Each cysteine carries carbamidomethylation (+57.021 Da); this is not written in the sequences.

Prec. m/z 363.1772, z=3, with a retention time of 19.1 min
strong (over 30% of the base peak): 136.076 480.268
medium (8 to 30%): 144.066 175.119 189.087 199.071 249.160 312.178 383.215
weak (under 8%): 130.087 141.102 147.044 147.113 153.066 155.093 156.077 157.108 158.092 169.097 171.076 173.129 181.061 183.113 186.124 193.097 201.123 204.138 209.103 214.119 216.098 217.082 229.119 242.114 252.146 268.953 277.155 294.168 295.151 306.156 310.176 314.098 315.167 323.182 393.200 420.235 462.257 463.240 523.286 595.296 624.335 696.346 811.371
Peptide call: YIDTDPAHR
Probability: 0.99
PTMs: none; Elemental formula: C47H70N14O16; Precursor mass error: +0.3 ppm; Backbone bonds with an ion: 7 of 8; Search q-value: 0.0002; Observed mass: 1086.510 Da; Residues whose order the peaks leave open: Y1-I2
Interpreted peaks: 136.08 Imm-Y | 480.27 y4+ | 175.12 y1+ | 249.16 a2+ | 199.07 DT-H2O internal | 383.22 y3+ | 189.09 DT-CO internal | 312.18 y2+ | 217.08 DT internal | 229.12 ID internal | 141.10 PA-CO internal | 201.12 ID-CO internal | 463.24 y4-NH3+ | 595.30 y5+ | 295.15 y2-NH3+ | 209.10 AH internal | 811.37 y7+ | 158.09 y1-NH3+ | 169.10 PA internal | 306.16 PAH internal | 696.35 y6+ | 277.16 b2+ | 294.17 y2-H2O+ | 462.26 y4-H2O+ | 157.11 y1-H2O+

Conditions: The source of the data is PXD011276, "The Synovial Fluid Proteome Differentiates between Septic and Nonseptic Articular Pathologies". Sample species: Equus caballus. Experimental condition: material: synovial fluid; health: osteoarthritis; extract: ProteoMiner low-abundance protein enrichment, on-bead tryptic digest. The peptides result from digestion with trypsin. MS instrument: Q Exactive.